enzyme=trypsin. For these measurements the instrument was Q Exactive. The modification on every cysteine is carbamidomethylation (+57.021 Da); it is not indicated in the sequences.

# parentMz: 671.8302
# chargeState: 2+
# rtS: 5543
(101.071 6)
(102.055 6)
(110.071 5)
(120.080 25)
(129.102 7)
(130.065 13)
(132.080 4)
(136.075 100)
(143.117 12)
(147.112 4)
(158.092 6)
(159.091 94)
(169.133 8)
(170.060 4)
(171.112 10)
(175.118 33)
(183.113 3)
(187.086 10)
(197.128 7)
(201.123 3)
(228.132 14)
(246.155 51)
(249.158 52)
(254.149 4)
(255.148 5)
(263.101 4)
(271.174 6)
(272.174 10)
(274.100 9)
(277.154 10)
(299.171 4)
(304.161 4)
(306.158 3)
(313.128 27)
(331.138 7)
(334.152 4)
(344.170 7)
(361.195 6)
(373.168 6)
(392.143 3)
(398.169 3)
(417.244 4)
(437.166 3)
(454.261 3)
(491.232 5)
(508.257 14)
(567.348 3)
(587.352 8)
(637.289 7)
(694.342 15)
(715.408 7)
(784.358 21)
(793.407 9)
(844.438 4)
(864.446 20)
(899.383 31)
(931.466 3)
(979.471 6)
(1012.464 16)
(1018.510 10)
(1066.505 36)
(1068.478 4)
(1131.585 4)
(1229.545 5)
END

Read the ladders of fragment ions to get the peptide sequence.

Precursor neutral mass is 1341.646 Da (m/z 671.8302, charge state 2+).

y fragments, read from the C-terminus, starting with one water and one proton (19.018):
y1 175.118: +156.100 = R
y2 361.195: +186.077 = W
y4 694.342: +333.147 = a gap that could be F + W
y5 793.407: +99.065 = V
y6 864.446: +71.039 = A
y7 979.471: +115.025 = D
y8 1066.505: +87.034 = S
From the last y ion to the intact peptide (MH+): 276.15 = a gap that could be L/I + Y

Together the steps give [276.15 Da]SDAV[333.147 Da]WR, with each open stretch written as its mass.

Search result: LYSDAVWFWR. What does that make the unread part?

- LY: calculated 276.147, observed 276.15
- WF: calculated 333.148, observed 333.147
Total: 1341.651 Da calculated, 1341.646 Da from the precursor.

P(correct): 99%
Matched peaks:
  120.080 immonium F
  136.075 immonium Y
  143.117 AV-CO internal
  158.092 y1-NH3
  159.091 immonium W
  171.112 AV internal
  175.118 y1
  249.158 a2
  274.100 SDA internal
  277.154 b2
  306.158 WF-CO internal
  334.152 WF internal
  344.170 y2-NH3
  361.195 y2
  373.168 SDAV internal
  437.166 YSDA internal
  491.232 y3-NH3
  694.342 y4
  793.407 y5
  864.446 y6
  979.471 y7
  1066.505 y8
Another precursor seems to contribute: GSWLDFEFDAR (2+, m/z 671.80): y2 246.155, b3 331.138, y5 637.289, y6 784.358, y7 899.383, y8 1012.464